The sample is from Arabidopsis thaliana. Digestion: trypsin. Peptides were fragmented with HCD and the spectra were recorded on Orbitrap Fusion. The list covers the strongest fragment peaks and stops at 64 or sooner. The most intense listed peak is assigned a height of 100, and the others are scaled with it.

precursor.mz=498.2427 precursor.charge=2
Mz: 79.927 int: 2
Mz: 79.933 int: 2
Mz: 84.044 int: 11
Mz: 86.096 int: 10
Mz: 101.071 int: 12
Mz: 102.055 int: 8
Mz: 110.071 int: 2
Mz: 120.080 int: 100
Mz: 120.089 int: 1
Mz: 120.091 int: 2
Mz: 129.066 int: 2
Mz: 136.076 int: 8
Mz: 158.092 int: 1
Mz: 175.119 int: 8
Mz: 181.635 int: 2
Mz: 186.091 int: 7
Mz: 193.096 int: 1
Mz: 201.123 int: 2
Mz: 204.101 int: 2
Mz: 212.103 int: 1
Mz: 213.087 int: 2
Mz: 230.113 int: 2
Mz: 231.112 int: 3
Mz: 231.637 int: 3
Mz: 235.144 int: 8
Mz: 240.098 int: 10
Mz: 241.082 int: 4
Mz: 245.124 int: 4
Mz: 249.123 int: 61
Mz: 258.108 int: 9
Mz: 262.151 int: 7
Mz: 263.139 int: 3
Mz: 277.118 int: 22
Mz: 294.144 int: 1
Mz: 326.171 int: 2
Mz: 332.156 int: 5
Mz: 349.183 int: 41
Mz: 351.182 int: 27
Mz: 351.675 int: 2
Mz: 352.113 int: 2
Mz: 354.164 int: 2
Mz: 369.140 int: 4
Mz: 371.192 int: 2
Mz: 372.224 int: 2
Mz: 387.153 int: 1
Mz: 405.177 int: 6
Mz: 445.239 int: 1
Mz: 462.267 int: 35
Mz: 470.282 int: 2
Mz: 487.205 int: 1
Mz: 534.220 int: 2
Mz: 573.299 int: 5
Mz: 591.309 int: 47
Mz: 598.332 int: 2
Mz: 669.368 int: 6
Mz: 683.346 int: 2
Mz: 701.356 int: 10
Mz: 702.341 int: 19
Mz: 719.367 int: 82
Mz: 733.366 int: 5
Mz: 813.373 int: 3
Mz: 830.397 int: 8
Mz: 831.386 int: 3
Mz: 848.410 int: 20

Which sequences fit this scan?
FEQEISSR
Confidence in the match: 99%

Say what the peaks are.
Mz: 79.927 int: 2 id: unknown
Mz: 79.933 int: 2 id: unknown
Mz: 84.044 int: 11 id: E-H2O immonium
Mz: 86.096 int: 10 id: L/I immonium
Mz: 101.071 int: 12 id: Q immonium
Mz: 102.055 int: 8 id: E immonium
Mz: 110.071 int: 2 id: unknown
Mz: 120.080 int: 100 id: F immonium
Mz: 120.089 int: 1 id: unknown
Mz: 120.091 int: 2 id: unknown
Mz: 129.066 int: 2 id: unknown
Mz: 136.076 int: 8 id: unknown
Mz: 158.092 int: 1 id: y1-NH3
Mz: 175.119 int: 8 id: y1
Mz: 181.635 int: 2 id: unknown
Mz: 186.091 int: 7 id: unknown
Mz: 193.096 int: 1 id: unknown
Mz: 201.123 int: 2 id: internal IS
Mz: 204.101 int: 2 id: unknown
Mz: 212.103 int: 1 id: unknown
Mz: 213.087 int: 2 id: unknown
Mz: 230.113 int: 2 id: internal EQ-CO
Mz: 231.112 int: 3 id: unknown
Mz: 231.637 int: 3 id: y4²⁺
Mz: 235.144 int: 8 id: unknown
Mz: 240.098 int: 10 id: internal EQ-H2O
Mz: 241.082 int: 4 id: unknown
Mz: 245.124 int: 4 id: y2-NH3
Mz: 249.123 int: 61 id: a2
Mz: 258.108 int: 9 id: internal EQ
Mz: 262.151 int: 7 id: y2
Mz: 263.139 int: 3 id: unknown
Mz: 277.118 int: 22 id: b2
Mz: 294.144 int: 1 id: unknown
Mz: 326.171 int: 2 id: unknown
Mz: 332.156 int: 5 id: y3-NH3
Mz: 349.183 int: 41 id: y3
Mz: 351.182 int: 27 id: y6-H2O²⁺
Mz: 351.675 int: 2 id: y6-NH3²⁺
Mz: 352.113 int: 2 id: unknown
Mz: 354.164 int: 2 id: unknown
Mz: 369.140 int: 4 id: internal EQE-H2O
Mz: 371.192 int: 2 id: internal QEI
Mz: 372.224 int: 2 id: unknown
Mz: 387.153 int: 1 id: internal EQE
Mz: 405.177 int: 6 id: b3
Mz: 445.239 int: 1 id: y4-NH3
Mz: 462.267 int: 35 id: y4
Mz: 470.282 int: 2 id: unknown
Mz: 487.205 int: 1 id: unknown
Mz: 534.220 int: 2 id: b4
Mz: 573.299 int: 5 id: y5-H2O
Mz: 591.309 int: 47 id: y5
Mz: 598.332 int: 2 id: unknown
Mz: 669.368 int: 6 id: unknown
Mz: 683.346 int: 2 id: unknown
Mz: 701.356 int: 10 id: y6-H2O
Mz: 702.341 int: 19 id: y6-NH3
Mz: 719.367 int: 82 id: y6
Mz: 733.366 int: 5 id: unknown
Mz: 813.373 int: 3 id: unknown
Mz: 830.397 int: 8 id: y7-H2O
Mz: 831.386 int: 3 id: y7-NH3
Mz: 848.410 int: 20 id: y7

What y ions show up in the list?
y1, y2, y3, y4, y5, y6 and y7.